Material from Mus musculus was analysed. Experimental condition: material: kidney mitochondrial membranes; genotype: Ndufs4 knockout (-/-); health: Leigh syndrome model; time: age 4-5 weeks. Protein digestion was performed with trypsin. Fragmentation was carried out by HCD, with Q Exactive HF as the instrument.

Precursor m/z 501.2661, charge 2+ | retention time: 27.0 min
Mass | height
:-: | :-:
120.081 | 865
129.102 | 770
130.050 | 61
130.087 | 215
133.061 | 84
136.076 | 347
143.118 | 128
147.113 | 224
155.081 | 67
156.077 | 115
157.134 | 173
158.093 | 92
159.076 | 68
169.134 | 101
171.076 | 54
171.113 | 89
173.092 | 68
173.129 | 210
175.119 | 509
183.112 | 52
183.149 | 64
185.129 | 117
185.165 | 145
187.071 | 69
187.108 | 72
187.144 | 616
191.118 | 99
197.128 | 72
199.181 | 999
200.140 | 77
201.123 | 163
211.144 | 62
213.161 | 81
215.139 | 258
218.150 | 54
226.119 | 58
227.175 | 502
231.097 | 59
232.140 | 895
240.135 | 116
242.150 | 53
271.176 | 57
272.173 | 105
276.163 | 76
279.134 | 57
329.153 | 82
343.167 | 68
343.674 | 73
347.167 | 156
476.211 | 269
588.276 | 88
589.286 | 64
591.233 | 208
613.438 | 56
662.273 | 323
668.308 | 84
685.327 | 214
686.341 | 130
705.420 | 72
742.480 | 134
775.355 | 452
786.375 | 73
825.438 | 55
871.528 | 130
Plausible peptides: {"LLLADEN[+0.9840]GR": "very high"}
Precursor error: -1.3 ppm | Bond coverage: 7 of 8 | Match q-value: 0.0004 | Organism: Mus musculus | Measured neutral mass: 1000.518 Da | Order not fixed by the main ion series: none
Fragment matches:
ion	m/z
y1	175.119
y2	232.140
y3	347.167
y4	476.211
y5	591.233
y6	662.273
y7	775.355
b2	227.175
y1-NH3	158.093
a2	199.181